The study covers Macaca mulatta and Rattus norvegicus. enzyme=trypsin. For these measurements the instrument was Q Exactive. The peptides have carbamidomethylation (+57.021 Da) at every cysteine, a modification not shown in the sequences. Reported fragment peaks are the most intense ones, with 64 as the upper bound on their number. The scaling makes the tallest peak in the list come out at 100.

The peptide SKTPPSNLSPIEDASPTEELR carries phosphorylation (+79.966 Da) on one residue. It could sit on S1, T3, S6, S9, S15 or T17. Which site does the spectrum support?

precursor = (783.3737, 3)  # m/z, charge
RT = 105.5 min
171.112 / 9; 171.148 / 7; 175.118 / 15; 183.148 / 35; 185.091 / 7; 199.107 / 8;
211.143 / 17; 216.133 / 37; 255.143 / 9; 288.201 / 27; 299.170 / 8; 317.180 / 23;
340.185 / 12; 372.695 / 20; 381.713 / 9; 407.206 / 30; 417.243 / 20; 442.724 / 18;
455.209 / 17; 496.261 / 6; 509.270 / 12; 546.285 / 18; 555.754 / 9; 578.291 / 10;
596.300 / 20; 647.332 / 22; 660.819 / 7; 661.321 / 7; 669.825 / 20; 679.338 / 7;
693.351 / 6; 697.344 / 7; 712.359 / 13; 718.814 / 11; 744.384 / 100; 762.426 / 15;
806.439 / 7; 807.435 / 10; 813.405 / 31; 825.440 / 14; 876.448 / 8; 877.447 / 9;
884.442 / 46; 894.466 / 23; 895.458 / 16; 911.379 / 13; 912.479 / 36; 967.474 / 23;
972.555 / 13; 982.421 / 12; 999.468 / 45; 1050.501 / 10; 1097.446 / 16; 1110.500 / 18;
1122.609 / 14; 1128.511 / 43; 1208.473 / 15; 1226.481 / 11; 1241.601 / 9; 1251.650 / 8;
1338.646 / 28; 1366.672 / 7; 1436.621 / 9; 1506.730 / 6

Putting the modification on S15 matches y(6)++ at 372.695, y(5) at 647.332 and y(6) at 744.384; putting it on T17 does not. For b(9) at 912.479, y(9) at 1097.446 and b(11) at 1122.609, S15 gives a match and placement on S9 gives none. The evidence from b(9) at 912.479, y(9) at 1097.446 and b(11) at 1122.609 fits S15 and not S6. S15 is the site: SKTPPSNLSPIEDAS(+79.97)PTEELR.

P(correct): 0.99
Ions assigned: y(6) at 744.38; y(8)-H3PO4 at 884.44; y(9)-H3PO4 at 999.47; y(10)-H3PO4 at 1128.51; b(2) at 216.13; b(9) at 912.48; int PI-CO at 183.15; y(7)-H3PO4 at 813.41; y(7)-H3PO4++ at 407.21; y(12)-H3PO4 at 1338.65; y(2) at 288.20; b(9)-H2O at 894.47; y(18)-H3PO4++ at 967.47; b(3) at 317.18; y(5) at 647.33; int PPSNLS at 596.30; y(6)++ at 372.70; y(3) at 417.24; y(12)-H3PO4++ at 669.83; y(4) at 546.29; y(8)-H3PO4++ at 442.72; int PI at 211.14; int PIED at 455.21; y(9) at 1097.45; y(1) at 175.12; y(10)-H2O at 1208.47; b(11) at 1122.61; b(8) at 825.44; y(7) at 911.38; b(7) at 712.36; int PIE at 340.19; y(8) at 982.42; int PPSNL at 509.27; y(12)++ at 718.81; y(10) at 1226.48; b(8)-H2O at 807.44; y(12) at 1436.62; y(11)-H3PO4 at 1241.60; b(2)-NH3 at 199.11; b(3)-H2O at 299.17; b(12) at 1251.65; int PS at 185.09; b(13) at 1366.67; b(10)-H2O++ at 496.26; b(15)-H3PO4 at 1506.73